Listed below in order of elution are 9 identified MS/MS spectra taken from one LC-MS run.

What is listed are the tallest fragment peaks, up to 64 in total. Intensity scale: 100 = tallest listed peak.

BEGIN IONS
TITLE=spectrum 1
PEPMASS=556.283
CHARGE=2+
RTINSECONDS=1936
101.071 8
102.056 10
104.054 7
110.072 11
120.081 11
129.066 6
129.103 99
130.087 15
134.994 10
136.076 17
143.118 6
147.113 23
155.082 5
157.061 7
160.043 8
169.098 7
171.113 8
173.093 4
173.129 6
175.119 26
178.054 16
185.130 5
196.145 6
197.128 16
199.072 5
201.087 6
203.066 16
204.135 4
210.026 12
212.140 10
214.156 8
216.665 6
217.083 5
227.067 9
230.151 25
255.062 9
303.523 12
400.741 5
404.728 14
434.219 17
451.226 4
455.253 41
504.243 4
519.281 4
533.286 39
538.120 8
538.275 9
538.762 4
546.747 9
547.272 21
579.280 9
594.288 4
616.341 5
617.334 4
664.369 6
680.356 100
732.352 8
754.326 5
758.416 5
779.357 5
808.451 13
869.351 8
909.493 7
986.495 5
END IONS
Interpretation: SDTKFVC[Carbamidomethyl]VR
Confidence in the match: 0.99
Runners-up: -
Annotated peaks: 175.119 y1 +R; 434.219 y3 +C[Carbamidomethyl]V; 533.286 y4 +V; 680.356 y5 +F; 808.451 y6 +K; 404.728 y6++; 909.493 y7 +T; 455.253 y7++; 203.066 b2 +SD; 579.280 b5 +TKF; 547.272 precursor-H2O++; 120.081 Imm-F

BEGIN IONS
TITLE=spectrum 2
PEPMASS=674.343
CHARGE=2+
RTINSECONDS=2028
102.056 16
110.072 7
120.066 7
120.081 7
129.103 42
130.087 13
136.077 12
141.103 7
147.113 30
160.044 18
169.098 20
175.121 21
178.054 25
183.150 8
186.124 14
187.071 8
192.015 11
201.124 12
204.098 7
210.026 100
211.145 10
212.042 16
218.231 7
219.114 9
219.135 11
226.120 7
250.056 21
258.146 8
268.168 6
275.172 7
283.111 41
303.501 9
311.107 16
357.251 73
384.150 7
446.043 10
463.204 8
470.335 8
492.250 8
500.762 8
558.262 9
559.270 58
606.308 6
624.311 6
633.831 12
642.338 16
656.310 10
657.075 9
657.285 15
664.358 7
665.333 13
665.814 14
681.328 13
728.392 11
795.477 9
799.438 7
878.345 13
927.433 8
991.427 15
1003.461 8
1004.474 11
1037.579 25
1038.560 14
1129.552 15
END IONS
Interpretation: M[Oxidation]YGGQSTHIPLK
Confidence in the match: 0.90
Runners-up: -
Annotated peaks: 147.113 y1 +K; 357.251 y3 +PL; 470.335 y4 +I; 795.477 y7 +STH; 1037.579 y10 +GGQ; 311.107 b2 +M[Oxidation]Y; 878.345 b8; 991.427 b9 +I; 129.103 y1-H2O; 130.087 y1-NH3; 927.433 b9-CH4SO; 283.111 a2; 665.333 precursor-H2O++; 110.072 Imm-H; 136.077 Imm-Y

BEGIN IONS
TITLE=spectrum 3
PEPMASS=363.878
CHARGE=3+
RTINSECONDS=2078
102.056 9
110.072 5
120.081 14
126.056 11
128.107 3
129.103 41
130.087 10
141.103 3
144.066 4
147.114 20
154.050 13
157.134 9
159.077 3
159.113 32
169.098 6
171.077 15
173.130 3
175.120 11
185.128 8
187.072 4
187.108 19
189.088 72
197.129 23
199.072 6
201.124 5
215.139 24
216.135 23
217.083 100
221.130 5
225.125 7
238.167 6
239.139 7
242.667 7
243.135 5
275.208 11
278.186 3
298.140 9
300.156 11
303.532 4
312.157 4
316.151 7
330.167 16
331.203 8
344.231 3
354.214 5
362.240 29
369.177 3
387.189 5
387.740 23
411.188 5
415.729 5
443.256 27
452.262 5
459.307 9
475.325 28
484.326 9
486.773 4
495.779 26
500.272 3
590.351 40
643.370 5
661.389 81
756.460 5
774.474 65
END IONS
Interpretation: VSELADLSKK
Confidence in the match: 0.99
Runners-up: -
Annotated peaks: 147.114 y1 +K; 275.208 y2 +K; 362.240 y3 +S; 475.325 y4 +L; 238.167 y4++; 590.351 y5 +D; 661.389 y6 +A; 774.474 y7 +L; 387.740 y7++; 452.262 y8++ +E; 495.779 y9++ +S; 187.108 b2 +VS; 316.151 b3 +E; 500.272 b5 +LA; 129.103 y1-H2O; 130.087 y1-NH3; 344.231 y3-H2O; 756.460 y7-H2O; 443.256 y8-H2O++; 486.773 y9-H2O++; 169.098 b2-H2O; 298.140 b3-H2O; 159.113 a2; 157.134 int(LA-CO); 159.077 int(AD-CO); 173.130 int(LS-CO); 185.128 int(LA); 187.072 int(AD); 189.088 int(SE-CO); 199.072 int(SE-H2O); 201.124 int(LS); 215.139 int(EL-CO); 216.135 int(SK); 217.083 int(SE); 225.125 int(EL-H2O); 243.135 int(EL); 300.156 int(LAD); 312.157 int(SEL-H2O); 330.167 int(SEL); 387.189 int(ADLS); 102.056 Imm-E

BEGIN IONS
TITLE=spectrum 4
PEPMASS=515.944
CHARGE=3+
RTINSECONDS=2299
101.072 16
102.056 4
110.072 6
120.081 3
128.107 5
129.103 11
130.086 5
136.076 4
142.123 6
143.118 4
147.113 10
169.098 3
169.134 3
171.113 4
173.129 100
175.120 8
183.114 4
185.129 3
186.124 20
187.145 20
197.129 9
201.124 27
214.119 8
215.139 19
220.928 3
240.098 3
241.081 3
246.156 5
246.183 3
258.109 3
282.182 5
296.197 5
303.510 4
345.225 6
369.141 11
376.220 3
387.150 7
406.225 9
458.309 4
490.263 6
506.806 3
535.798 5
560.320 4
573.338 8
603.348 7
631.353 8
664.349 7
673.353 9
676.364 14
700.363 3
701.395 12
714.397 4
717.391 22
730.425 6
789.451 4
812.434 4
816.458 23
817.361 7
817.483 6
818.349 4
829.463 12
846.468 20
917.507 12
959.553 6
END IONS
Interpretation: SIEEQIGISENAKK
Confidence in the match: 0.90
Runners-up: -
Annotated peaks: 147.113 y1 +K; 676.364 y6; 789.451 y7 +I; 846.468 y8 +G; 959.553 y9 +I; 406.225 y11+++ +EQ; 673.353 y12++ +E; 201.124 b2 +SI; 129.103 y1-H2O; 130.086 y1-NH3; 535.798 y10-NH3++; 664.349 y12-H2O++; 183.114 b2-H2O; 173.129 a2; 369.141 int(EEQ-H2O); 387.150 int(EEQ); 101.072 Imm-Q; 102.056 Imm-E

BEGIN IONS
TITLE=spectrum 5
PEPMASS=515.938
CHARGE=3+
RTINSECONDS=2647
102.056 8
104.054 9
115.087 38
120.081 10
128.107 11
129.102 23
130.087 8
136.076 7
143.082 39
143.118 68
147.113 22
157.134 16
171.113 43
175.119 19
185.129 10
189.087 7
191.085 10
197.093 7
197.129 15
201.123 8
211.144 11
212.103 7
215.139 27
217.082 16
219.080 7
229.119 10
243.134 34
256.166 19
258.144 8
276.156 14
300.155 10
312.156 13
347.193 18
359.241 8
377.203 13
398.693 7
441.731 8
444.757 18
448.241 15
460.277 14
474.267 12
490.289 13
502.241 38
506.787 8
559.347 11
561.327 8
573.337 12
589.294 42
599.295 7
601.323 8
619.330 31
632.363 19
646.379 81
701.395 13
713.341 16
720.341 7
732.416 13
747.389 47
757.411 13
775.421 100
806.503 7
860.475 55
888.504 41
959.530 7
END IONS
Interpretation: MRVDPNTLELTEK
Confidence in the match: 0.99
Runners-up: -
Annotated peaks: 147.113 y1 +K; 276.156 y2 +E; 377.203 y3 +T; 490.289 y4 +L; 619.330 y5 +E; 732.416 y6 +L; 502.241 b4; 599.295 b5 +P; 300.155 b5++; 713.341 b6 +N; 129.102 y1-H2O; 130.087 y1-NH3; 258.144 y2-H2O; 601.323 y5-H2O; 398.693 b7-H2O++; 102.056 Imm-E; 104.054 Imm-M

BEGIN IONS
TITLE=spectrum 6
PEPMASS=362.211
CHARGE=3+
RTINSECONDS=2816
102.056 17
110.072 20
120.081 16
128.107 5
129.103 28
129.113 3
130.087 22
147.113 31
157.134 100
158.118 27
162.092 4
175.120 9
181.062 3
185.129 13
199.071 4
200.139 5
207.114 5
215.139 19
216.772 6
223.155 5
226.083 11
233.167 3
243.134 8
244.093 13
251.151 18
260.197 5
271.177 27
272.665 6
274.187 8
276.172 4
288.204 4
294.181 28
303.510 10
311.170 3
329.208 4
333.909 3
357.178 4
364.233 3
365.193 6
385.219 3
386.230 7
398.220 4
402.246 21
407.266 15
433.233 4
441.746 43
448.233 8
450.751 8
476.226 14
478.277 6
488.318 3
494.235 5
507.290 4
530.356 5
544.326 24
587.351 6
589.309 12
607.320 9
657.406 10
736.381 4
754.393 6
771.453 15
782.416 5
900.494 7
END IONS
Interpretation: ALENIHLFK
Confidence in the match: 0.99
Runners-up: -
Annotated peaks: 147.113 y1 +K; 294.181 y2 +F; 407.266 y3 +L; 544.326 y4 +H; 272.665 y4++; 657.406 y5 +I; 329.208 y5++; 771.453 y6 +N; 386.230 y6++; 900.494 y7 +E; 450.751 y7++; 507.290 y8++ +L; 185.129 b2 +AL; 129.103 y1-H2O; 130.087 y1-NH3; 276.172 y2-H2O; 441.746 y7-H2O++; 157.134 a2; 215.139 int(LE-CO); 223.155 int(IH-CO); 226.083 int(EN-H2O); 243.134 int(LE); 244.093 int(EN); 251.151 int(IH); 357.178 int(LEN); 364.233 int(IHL); 365.193 int(NIH); 398.220 int(HLF); 478.277 int(NIHL); 494.235 int(ENIH); 102.056 Imm-E; 110.072 Imm-H; 120.081 Imm-F

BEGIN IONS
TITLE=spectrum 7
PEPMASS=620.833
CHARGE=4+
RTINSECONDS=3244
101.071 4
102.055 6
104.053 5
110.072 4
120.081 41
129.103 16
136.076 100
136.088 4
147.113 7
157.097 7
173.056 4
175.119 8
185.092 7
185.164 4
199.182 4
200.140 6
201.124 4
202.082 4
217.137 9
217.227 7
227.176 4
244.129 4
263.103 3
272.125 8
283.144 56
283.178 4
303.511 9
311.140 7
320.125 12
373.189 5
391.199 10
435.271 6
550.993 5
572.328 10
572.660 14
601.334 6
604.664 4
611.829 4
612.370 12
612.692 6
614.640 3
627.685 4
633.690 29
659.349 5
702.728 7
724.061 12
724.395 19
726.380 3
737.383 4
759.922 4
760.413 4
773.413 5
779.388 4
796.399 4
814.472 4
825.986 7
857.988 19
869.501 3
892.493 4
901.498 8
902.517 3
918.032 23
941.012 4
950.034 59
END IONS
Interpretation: YFDGVPSPVKRPELVDM[Oxidation]VIFR
Confidence in the match: 0.90
Runners-up: -
Annotated peaks: 175.119 y1 +R; 435.271 y3 +IF; 796.399 y6 +DM[Oxidation]V; 759.922 y12++; 857.988 y14++ +PV; 572.328 y14+++; 901.498 y15++ +S; 601.334 y15+++; 950.034 y16++ +P; 633.690 y16+++; 724.061 y19+++ +DGV; 311.140 b2 +YF; 825.986 y14-CH4SO++; 869.501 y15-CH4SO++; 892.493 y15-H2O++; 918.032 y16-CH4SO++; 283.144 a2; 129.103 int(GV-CO); 157.097 int(GV); 173.056 int(DG); 185.092 int(PS); 263.103 int(FD); 272.125 int(DGV); 320.125 int(FDG); 102.055 Imm-E; 104.053 Imm-M; 120.081 Imm-F; 136.076 Imm-Y; 572.660 y14+++ isotope; 724.395 y19+++ isotope

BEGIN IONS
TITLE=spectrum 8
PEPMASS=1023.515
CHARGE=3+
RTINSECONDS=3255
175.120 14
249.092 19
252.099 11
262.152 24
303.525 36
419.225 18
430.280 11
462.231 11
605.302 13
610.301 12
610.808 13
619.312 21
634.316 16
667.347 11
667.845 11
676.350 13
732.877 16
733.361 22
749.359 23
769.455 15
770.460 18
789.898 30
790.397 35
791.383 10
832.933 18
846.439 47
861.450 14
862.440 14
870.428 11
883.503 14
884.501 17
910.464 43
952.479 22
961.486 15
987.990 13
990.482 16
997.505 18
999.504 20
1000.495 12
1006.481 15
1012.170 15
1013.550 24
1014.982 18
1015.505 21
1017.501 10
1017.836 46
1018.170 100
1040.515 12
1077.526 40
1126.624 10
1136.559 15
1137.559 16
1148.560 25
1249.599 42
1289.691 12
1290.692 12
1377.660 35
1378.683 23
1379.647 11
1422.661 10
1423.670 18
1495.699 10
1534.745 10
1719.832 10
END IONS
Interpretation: MGAVQNRLEHTINNLQTASENLTAAESR
Confidence in the match: 0.99
Runners-up: -
Annotated peaks: 175.120 y1 +R; 262.152 y2 +S; 462.231 y4 +AE; 634.316 y6 +TA; 861.450 y8 +NL; 990.482 y9 +E; 1077.526 y10 +S; 1148.560 y11 +A; 1249.599 y12 +T; 1377.660 y13 +Q; 999.504 b9; 1136.559 b10 +H; 619.312 b11++ +T; 732.877 b13++ +IN; 789.898 b14++ +N; 846.439 b15++ +L; 910.464 b16++ +Q; 610.301 b11-H2O++; 667.347 b12-NH3++; 952.479 b17-NH3++; 987.990 b18-NH3++; 1017.501 precursor-H2O+++; 1017.836 precursor-NH3+++; 610.808 b11-H2O++ isotope; 667.845 b12-NH3++ isotope; 790.397 b14++ isotope; 1018.170 precursor-NH3+++ isotope; 1137.559 b10 isotope

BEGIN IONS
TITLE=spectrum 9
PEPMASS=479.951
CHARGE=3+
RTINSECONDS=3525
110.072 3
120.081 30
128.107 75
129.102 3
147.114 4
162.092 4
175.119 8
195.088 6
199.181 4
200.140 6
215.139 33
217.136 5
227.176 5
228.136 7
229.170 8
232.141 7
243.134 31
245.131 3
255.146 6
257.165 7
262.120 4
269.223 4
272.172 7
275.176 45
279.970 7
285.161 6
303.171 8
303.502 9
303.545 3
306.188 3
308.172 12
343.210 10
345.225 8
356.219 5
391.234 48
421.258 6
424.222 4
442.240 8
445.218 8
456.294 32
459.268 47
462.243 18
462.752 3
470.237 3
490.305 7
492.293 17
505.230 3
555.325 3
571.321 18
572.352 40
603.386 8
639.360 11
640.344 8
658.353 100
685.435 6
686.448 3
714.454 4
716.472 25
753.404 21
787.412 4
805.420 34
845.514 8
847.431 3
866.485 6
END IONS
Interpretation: GHLIAFNILNIGR
Confidence in the match: 0.99
Runners-up: -
Annotated peaks: 175.119 y1 +R; 232.141 y2 +G; 345.225 y3 +I; 459.268 y4 +N; 572.352 y5 +L; 685.435 y6 +I; 195.088 b2 +GH; 308.172 b3 +L; 421.258 b4 +I; 492.293 b5 +A; 639.360 b6 +F; 753.404 b7 +N; 866.485 b8 +I; 442.240 y4-NH3; 555.325 y5-NH3; 110.072 Imm-H; 120.081 Imm-F

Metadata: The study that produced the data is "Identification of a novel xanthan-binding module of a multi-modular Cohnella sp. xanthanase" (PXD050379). Origin (species): Cohnella sp. Culture supernatants in LDS buffer, short NuPAGE run, in-gel trypsin digestion; nanoLC C18 110 min gradient on Q Exactive HF-X, positive DDA HCD; MaxQuant LFQ. Experimental condition: strain: 56 VKM B-36720; genome: JAZDQE000000000; material: culture supernatant (secretome); extract: in-gel tryptic digest. Peptides were generated by digestion with trypsin. Dissociation method: HCD.